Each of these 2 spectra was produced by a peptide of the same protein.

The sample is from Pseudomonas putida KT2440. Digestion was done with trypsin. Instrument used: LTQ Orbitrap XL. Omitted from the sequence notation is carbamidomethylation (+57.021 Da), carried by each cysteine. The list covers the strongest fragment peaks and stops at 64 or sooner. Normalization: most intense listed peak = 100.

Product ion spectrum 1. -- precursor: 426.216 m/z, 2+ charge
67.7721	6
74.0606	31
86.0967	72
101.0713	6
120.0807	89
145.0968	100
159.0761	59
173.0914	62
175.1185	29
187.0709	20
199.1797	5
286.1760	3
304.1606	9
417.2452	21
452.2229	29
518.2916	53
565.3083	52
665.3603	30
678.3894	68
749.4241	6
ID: DAFTIER
Match probability: 99%
Peak annotations: {"y1": 175.12, "y2": 304.16, "y3": 417.25, "y4": 518.29, "y5": 665.36, "b2": 187.07, "a2": 159.08, "imm T": 74.06, "imm L/I": 86.10, "imm F": 120.08}
Looks chimeric with: TALLNYR (2+, m/z 425.74): b2 173.09, b3 286.18, y3 452.22, y4 565.31, y5 678.39, y6 749.42

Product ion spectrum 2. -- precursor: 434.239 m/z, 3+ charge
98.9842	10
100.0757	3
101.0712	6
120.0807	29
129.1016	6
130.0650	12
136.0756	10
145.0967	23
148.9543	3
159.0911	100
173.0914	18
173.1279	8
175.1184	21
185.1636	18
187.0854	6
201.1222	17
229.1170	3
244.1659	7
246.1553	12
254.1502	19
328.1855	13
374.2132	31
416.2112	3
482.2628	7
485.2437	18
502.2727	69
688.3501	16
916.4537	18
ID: ATVIDLWQQAR
Match probability: 99%
Peak annotations: {"y1": 175.12, "y2": 246.16, "y3": 374.21, "y4": 502.27, "y5": 688.35, "y7": 916.45, "b2": 173.09, "y4-NH3": 485.24, "b3-H2O": 254.15, "b5-H2O": 482.26, "a2": 145.10, "a3": 244.17, "internal TV-CO": 173.13, "internal TV": 201.12, "internal ID": 229.12, "internal VID": 328.19, "imm Q": 101.07, "imm W": 159.09}

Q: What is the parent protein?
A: Amidase family protein (PP_2932, Q88IR7).

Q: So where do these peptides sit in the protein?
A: DAFTIER (109-115), ATVIDLWQQAR (317-327).

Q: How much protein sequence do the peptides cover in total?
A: 3% of the protein: 18 of 567 residues.